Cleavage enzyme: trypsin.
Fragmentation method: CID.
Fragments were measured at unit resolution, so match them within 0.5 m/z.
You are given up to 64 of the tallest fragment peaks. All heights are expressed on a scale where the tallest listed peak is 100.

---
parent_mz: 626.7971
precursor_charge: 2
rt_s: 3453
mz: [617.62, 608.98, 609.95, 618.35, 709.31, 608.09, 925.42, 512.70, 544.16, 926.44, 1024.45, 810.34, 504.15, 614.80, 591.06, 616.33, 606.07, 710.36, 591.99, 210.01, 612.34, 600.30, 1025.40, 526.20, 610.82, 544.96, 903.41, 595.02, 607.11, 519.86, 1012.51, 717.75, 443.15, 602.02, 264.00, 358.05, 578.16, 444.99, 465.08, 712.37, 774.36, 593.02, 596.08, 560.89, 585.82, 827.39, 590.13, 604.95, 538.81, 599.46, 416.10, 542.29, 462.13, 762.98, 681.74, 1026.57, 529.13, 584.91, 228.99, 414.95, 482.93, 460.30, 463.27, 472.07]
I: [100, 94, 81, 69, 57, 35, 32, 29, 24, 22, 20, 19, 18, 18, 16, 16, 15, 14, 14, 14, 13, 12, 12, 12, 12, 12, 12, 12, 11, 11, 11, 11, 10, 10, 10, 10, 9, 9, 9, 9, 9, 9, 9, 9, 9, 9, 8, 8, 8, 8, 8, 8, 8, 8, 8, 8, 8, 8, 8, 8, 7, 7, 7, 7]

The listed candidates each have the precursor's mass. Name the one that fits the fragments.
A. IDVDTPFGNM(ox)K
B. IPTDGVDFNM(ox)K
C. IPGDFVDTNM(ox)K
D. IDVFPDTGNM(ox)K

Answer: A
How many b and y ions does each candidate match? 11 for A, 0 for B, 0 for C and 7 for D.

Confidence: almost certain
Fragment matches: 228.99 = b2, 443.15 = b4, 465.08 = y4, 512.70 = y9(2+), 526.20 = b5-18, 544.16 = b5, 612.34 = y5, 617.62 = precursor-18(2+), 709.31 = y6, 710.36 = y6 13C, 810.34 = y7, 827.39 = b8-18, 925.42 = y8, 926.44 = y8 13C, 1024.45 = y9, 1025.40 = y9 13C